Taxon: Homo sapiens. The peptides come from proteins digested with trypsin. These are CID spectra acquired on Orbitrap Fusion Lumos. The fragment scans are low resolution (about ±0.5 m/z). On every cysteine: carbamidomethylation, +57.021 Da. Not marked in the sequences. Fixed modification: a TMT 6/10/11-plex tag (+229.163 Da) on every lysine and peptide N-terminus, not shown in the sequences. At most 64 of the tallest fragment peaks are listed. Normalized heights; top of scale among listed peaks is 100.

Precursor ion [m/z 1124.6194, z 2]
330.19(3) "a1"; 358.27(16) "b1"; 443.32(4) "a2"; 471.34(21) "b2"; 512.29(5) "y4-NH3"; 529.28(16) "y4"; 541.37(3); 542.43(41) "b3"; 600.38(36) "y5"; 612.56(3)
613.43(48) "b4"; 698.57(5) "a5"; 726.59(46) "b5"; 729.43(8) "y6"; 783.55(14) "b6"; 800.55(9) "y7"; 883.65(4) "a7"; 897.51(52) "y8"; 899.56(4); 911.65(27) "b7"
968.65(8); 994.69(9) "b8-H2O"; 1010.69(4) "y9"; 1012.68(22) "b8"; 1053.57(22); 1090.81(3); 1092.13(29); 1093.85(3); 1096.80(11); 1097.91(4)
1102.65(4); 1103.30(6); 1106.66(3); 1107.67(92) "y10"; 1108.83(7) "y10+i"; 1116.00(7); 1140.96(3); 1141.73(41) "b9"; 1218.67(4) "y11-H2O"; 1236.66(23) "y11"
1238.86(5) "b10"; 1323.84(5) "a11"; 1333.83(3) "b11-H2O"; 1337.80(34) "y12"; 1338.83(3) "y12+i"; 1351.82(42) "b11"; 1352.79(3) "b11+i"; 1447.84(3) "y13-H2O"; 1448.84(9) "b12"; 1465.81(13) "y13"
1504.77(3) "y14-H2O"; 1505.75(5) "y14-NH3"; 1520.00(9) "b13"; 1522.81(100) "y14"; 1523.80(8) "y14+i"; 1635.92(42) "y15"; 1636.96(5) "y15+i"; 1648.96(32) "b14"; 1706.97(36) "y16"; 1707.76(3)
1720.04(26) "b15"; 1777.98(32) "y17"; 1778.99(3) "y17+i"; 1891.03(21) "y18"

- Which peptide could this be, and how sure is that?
  QLAALGQTEPLPAEAPWAR (0.99)

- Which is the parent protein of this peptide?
  Rho guanine nucleotide exchange factor 2 (ARHGEF2, Q92974), residues 859 to 877.

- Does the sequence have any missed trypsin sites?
  Zero.

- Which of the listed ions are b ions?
  b1, b2, b3, b4, b5, b6, b7, b8, b9, b10, b11, b12, b13, b14 and b15.